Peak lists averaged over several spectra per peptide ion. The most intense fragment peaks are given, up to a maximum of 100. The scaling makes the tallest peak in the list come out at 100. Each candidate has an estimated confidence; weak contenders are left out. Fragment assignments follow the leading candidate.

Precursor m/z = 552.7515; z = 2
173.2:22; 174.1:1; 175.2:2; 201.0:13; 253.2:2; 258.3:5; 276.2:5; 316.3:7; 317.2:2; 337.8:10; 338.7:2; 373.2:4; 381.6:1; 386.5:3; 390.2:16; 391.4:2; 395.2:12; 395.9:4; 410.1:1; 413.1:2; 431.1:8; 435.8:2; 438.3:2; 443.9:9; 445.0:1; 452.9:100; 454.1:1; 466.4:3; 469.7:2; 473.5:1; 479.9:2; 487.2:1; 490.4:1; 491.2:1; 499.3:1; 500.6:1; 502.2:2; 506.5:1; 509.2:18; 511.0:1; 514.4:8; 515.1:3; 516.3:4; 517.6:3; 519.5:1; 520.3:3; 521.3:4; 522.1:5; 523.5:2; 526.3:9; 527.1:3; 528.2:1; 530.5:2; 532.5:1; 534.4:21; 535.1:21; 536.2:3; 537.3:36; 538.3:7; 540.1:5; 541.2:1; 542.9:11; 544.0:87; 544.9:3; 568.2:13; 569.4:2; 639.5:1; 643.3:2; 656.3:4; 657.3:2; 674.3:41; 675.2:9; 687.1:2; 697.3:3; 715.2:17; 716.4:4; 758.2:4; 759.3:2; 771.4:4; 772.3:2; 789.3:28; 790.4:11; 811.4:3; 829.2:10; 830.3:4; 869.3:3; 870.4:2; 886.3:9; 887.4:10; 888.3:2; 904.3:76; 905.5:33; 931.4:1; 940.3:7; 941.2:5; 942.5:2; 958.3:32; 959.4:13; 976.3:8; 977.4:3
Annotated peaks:
452.9 → y7(2+)
544.0 → parent-H2O(2+)
904.3 → y7
674.3 → y5
537.3 → y4
958.3 → b8
789.3 → y6
173.2 → a2
509.2 → y8(2+)
715.2 → b6
390.2 → y3
201.0 → b2
568.2 → b5
959.4 → b8+i
395.2 → y6(2+)
790.4 → y6+i
829.2 → b7
337.8 → y5(2+)
675.2 → y5+i
886.3 → y7-H2O
431.1 → b4
538.3 → y4+i
940.3 → b8-H2O
941.2 → b8-H2O+i
276.2 → y2
373.2 → y3-NH3
830.3 → b7+i
656.3 → y5-H2O
697.3 → b6-H2O
413.1 → b4-H2O
391.4 → y3+i
Best match: SLDDHFNEK, almost certain, 99%
Calculated mass: 1103.4884 Da
Cleavages seen: 8 of 8
Source protein: V-type proton ATPase subunit d (vma6, O13753)
Position in protein: 281-289
Species: Schizosaccharomyces pombe
Order taken from the database: none

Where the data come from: Sample species: Schizosaccharomyces pombe. MS/MS fragmentation: CID. Fragments were measured at unit resolution, so match them within 0.5 m/z.